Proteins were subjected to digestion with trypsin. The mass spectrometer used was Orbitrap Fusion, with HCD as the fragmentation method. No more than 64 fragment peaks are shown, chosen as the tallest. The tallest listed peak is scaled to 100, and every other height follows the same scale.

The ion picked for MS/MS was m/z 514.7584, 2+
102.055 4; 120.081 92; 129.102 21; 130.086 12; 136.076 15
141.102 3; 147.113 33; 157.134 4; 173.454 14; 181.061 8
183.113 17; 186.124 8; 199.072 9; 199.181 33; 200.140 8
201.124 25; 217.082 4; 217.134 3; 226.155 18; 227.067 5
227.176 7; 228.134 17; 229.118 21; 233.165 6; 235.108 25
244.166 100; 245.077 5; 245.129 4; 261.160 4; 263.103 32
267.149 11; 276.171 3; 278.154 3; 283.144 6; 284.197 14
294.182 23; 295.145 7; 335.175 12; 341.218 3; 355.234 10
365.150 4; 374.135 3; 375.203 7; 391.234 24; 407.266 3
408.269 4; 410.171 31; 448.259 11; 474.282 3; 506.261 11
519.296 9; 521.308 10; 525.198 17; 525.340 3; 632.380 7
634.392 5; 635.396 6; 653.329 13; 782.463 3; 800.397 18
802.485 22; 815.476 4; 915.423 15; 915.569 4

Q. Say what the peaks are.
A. 120.081 imm(F) | 129.102 y1-H2O+ | 130.086 y1-NH3+ | 147.113 y1+ | 201.124 a2+ | 217.134 int. FP-CO | 226.155 y2-H2O+ | 229.118 b2+ | 235.108 int. DF-CO | 244.166 y2+ | 245.129 int. FP | 263.103 int. DF | 267.149 int. FF-CO | 295.145 int. FF | 391.234 y3+ | 410.171 int. DFF | 506.261 y4+ | 525.198 int. DFFD | 653.329 y5+ | 800.397 y6+ | 915.423 y7+

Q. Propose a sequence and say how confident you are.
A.
- IDFFDFPK, probability 99%
Likely co-fragmented peptide: IIGILALGMK, 2+, precursor 514.83. Ions: 227.176 b2+ | 278.154 y2+ | 284.197 b3+ | 335.175 y3+ | 448.259 y4+ | 519.296 y5+ | 632.380 y6+ | 802.485 y8+ | 915.569 y9+